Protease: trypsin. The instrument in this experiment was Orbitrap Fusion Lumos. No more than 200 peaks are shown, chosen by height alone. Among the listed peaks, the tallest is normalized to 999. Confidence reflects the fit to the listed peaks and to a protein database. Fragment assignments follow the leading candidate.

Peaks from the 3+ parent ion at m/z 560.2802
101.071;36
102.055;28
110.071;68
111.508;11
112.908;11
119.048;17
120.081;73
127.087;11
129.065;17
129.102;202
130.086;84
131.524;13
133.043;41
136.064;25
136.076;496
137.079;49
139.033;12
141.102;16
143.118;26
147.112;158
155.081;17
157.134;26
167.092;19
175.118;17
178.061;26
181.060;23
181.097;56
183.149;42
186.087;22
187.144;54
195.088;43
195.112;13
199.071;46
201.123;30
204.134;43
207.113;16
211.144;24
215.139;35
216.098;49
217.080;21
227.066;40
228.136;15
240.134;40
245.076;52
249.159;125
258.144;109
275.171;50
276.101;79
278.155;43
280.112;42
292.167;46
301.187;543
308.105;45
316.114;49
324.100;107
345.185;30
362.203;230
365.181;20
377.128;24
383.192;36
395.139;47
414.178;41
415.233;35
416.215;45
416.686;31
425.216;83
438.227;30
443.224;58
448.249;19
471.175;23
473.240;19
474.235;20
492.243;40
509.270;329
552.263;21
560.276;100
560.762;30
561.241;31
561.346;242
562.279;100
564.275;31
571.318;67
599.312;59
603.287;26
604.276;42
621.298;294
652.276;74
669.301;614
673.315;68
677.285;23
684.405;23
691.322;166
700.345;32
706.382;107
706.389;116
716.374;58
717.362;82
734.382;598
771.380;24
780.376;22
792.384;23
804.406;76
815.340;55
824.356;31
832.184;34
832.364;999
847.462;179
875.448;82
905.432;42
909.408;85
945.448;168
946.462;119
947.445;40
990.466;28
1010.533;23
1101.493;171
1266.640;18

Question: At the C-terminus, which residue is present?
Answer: Residue: lysine (K).

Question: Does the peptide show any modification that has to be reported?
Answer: Yep: carbamidomethylation on C10.

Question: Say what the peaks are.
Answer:
147.11	y1
275.17	y2
362.20	y3
509.27	y4
669.30	y5
832.36	y6
416.69	y6++
945.45	y7
292.17	b2
564.28	b5
621.30	b6
734.38	b7
847.46	b8
1010.53	b9
129.10	y1-H2O
130.09	y1-NH3
258.14	y2-NH3
492.24	y4-NH3
652.28	y5-NH3
815.34	y6-NH3
603.29	b6-H2O
604.28	b6-NH3
716.37	b7-H2O
717.36	b7-NH3
415.23	b8-H2O++
706.39	a7
560.28	parent+++
186.09	internal GQ
216.10	internal QS
280.11	internal C[Carbamidomethyl]F-CO
308.11	internal C[Carbamidomethyl]F
324.10	internal YC[Carbamidomethyl]
377.13	internal C[Carbamidomethyl]FS-H2O
395.14	internal C[Carbamidomethyl]FS
101.07	Q immonium
120.08	F immonium
133.04	C(cam) immonium
136.08	Y immonium
137.08	Y immonium M+1

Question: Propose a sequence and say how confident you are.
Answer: YKGQSGIIYC[Carbamidomethyl]FSQK [99%]

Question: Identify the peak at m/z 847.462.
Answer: What appears at m/z 847.462 is b8, namely the first 8 residues (YKGQSGII), charge 1+.

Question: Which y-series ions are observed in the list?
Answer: y1, y2, y3, y4, y5, y6 and y7.

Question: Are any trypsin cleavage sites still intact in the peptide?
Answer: The number of missed sites is 1: after K2.

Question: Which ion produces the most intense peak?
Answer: The m/z 832.364 peak is y6, meaning the last 6 residues (YCFSQK), charge 1+.